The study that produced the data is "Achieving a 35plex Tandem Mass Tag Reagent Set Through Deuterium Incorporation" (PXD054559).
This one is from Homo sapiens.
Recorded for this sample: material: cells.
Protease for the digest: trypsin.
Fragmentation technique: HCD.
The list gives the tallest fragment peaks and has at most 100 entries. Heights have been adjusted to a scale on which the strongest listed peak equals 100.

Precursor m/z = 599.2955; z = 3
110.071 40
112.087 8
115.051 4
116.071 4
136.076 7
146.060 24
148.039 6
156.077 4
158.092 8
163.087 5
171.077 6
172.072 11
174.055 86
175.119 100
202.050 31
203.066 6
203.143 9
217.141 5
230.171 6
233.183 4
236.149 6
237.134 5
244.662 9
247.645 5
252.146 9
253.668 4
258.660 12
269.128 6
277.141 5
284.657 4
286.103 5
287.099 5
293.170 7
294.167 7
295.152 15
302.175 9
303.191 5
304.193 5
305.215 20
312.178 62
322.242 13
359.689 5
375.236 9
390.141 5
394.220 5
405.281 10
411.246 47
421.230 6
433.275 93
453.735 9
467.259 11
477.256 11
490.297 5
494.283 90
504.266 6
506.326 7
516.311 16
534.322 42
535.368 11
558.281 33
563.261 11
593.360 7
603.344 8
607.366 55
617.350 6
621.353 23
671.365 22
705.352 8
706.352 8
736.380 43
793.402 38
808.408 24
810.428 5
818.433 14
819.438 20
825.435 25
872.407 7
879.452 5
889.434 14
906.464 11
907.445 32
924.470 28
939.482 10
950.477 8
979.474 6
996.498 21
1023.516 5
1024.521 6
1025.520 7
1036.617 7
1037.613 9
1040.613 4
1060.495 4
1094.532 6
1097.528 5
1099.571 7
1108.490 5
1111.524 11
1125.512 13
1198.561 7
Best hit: (+304.21)-QTSDGNW(+31.99)LM(+15.99)VHR, probability 90%
PTMs: a TMTpro tag on the N-terminus, dioxidation on W7 and oxidation on M9 | Chemical formula: C69[13C]7H119N21[15N]2O25S | Calculated mass: 1794.8644 Da | Precursor error: +0.2 ppm | Protein match: Copine-3 (CPNE3, O75131) | Residues: 168-179 | Organism: Homo sapiens | Neutral mass: 1794.865 Da | Residues the ladder does not order: none
Labelled peaks: 110.071 -> H immonium, 112.087 -> R-NH3 immonium, 158.092 -> y_1-NH3, 172.072 -> int GN, 175.119 -> y_1, 203.066 -> int SD, 237.134 -> int VH, 287.099 -> int DGN, 294.167 -> y_2-H2O, 295.152 -> y_2-NH3, 305.215 -> cleaved tag, 312.178 -> y_2, 390.141 -> int GNW(+31.99), 394.220 -> y_3-NH3, 405.281 -> a_1, 411.246 -> y_3, 433.275 -> b_1, 494.283 -> y_4-CH4SO, 506.326 -> a_2, 516.311 -> b_2-H2O, 534.322 -> b_2, 558.281 -> y_4, 593.360 -> a_3, 603.344 -> b_3-H2O, 607.366 -> y_5-CH4SO, 621.353 -> b_3, 671.365 -> y_5, 736.380 -> b_4, 793.402 -> b_5, 825.435 -> y_6-CH4SO, 872.407 -> y_6-NH3, 879.452 -> a_6, 889.434 -> y_6, 907.445 -> b_6, 939.482 -> y_7-CH4SO, 996.498 -> y_8-CH4SO, 1060.495 -> y_8, 1108.490 -> b_7-NH3, 1111.524 -> y_9-CH4SO, 1125.512 -> b_7, 1198.561 -> y_10-CH4SO